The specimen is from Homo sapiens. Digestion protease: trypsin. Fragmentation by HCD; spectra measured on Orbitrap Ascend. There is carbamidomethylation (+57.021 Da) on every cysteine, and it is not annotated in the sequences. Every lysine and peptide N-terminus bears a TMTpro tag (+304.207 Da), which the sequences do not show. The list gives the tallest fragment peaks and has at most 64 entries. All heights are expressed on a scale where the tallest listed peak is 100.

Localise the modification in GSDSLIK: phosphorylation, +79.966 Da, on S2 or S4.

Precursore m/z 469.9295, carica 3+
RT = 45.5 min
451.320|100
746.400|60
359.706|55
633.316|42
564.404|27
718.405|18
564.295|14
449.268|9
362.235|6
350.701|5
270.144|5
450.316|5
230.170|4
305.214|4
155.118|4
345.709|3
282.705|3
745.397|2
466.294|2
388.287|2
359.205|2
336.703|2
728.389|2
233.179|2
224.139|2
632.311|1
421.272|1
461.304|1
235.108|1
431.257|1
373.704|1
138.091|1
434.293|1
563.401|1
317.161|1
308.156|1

b2 at 449.268 and b3 at 564.295 can be matched with the modification on S4, but not with it on S2. S4 is the site: GSDS[Phospho]LIK.

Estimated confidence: confident, 99%
Peak annotations:
m/z 282.705: y2 2+
m/z 305.214: whole tag
m/z 362.235: b1
m/z 421.272: a2
m/z 431.257: b2-H2O
m/z 434.293: y1-NH3
m/z 449.268: b2
m/z 451.320: y1
m/z 564.295: b3
m/z 564.404: y2
m/z 633.316: b4-H3PO4
m/z 746.400: b5-H3PO4